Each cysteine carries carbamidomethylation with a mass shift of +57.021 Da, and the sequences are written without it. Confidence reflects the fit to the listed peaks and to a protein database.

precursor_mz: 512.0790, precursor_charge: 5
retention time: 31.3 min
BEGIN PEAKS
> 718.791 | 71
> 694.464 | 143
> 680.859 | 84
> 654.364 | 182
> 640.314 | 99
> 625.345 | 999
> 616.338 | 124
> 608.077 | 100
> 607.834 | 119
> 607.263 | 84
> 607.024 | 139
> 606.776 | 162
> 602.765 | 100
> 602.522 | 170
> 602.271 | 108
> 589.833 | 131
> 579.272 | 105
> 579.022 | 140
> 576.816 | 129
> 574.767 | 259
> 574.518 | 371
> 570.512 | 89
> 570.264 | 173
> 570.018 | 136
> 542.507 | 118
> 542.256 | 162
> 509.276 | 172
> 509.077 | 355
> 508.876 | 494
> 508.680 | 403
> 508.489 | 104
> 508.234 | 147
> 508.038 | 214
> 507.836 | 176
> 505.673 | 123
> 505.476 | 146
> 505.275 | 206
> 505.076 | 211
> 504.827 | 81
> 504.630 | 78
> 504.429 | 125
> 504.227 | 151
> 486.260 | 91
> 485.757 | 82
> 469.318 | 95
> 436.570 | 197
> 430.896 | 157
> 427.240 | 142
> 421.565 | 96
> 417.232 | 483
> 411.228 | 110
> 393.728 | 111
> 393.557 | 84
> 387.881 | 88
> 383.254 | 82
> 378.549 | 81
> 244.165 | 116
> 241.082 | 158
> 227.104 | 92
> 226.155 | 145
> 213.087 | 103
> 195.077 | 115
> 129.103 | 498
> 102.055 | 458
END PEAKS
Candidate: KAAKPEPKQEAEPEEEAPKPKPK
Estimated probability: 0.90
Precursor mass error: -0.4 ppm | Explained intensity: 46% | Bond coverage: 7 of 22 | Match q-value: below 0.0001 | Measured neutral mass: 2555.359 Da
Peak annotations: 244.17: y2; 469.32: y4; 694.46: y6; 383.25: y7^2; 576.82: y10^2; 625.35: y11^2; 417.23: y11^3; 589.83: b11^2; 393.56: b11^3; 436.57: b12^3; 129.10: y1-H2O; 226.16: y2-H2O; 616.34: y11-H2O^2; 680.86: y12-H2O^2; 508.68: precursor-NH3^5; 102.06: imm(E); 508.88: precursor-NH3^5 isotope; 509.08: precursor-NH3^5 2nd isotope; 509.28: precursor-NH3^5 3rd isotope

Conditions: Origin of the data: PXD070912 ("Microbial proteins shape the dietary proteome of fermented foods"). Conditions of this sample: material: tempeh; extract: SDS lysate, S-Trap tryptic peptides. Peptides were produced with trypsin as the protease. Precursors were fragmented using HCD; instrument: Orbitrap Exploris 480.